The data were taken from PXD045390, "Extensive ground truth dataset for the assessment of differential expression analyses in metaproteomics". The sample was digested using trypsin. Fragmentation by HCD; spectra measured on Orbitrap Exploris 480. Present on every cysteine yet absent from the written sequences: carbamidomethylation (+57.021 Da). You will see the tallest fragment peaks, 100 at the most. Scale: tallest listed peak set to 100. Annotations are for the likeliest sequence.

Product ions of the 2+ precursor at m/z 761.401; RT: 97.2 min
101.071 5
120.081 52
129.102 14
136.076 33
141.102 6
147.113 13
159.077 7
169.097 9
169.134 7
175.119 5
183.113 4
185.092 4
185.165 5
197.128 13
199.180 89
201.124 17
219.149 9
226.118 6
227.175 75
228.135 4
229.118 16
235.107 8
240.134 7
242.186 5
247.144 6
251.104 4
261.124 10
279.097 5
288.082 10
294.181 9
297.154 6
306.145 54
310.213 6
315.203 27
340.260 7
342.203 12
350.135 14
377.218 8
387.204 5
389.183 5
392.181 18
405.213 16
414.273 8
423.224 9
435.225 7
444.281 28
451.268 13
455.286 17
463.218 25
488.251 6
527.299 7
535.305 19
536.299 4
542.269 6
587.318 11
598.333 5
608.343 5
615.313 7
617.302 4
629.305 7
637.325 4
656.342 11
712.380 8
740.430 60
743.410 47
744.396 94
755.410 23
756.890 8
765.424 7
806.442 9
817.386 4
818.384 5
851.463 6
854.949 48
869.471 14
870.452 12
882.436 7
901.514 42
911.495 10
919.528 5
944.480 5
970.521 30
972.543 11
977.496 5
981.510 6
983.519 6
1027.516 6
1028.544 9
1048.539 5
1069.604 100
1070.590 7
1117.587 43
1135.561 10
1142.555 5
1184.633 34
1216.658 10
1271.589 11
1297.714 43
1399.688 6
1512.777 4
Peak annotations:
mz,ion
740.430,y8
306.145,b3
120.081,F immonium
1117.587,y11
970.521,y10
444.281,y4
405.213,b4
129.102,y1-H2O
869.471,y9
147.113,y1
1216.658,y12
377.218,a4
159.077,b2
851.463,y9-H2O
226.118,int PAG
297.154,int PAGA
387.204,b4-H2O
242.186,y2-H2O
Assignment: SAFVFTEPAGAPSLK, firm
Modified residues: none
Formula: C71H108N16O21
Intensity explained: 24%
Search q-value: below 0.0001
Residues whose order the peaks leave open: S1-A2, P8-A11, P12-L14
Probable second peptide in the scan: LDYAIPVLKEDFDKTQNFK (3+), giving b2 229.118, y2 294.181, b3 392.181, b4 463.218, y5 637.325, y6 765.424, y8 1027.516, y9 1142.555, y10 1271.589, y11 1399.688, y12 1512.777